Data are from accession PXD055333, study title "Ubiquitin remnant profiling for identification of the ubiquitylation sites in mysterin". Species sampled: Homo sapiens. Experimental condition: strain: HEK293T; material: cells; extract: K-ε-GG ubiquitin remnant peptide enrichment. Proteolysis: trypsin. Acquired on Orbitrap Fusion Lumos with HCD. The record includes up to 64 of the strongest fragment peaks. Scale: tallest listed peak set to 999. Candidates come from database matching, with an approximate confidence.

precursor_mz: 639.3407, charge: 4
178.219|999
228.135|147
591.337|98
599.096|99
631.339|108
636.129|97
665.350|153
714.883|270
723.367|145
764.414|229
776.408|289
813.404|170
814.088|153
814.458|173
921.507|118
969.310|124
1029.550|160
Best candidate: VQAAQSEAK[GG]VVSQYHELVVQAR
Assignment confidence: uncertain
Lower-ranked matches: none found
Assigned peaks: 776.41 [y20+++], 714.88 [y12++], 764.41 [y13++], 665.35 [y11++], 228.14 [b2]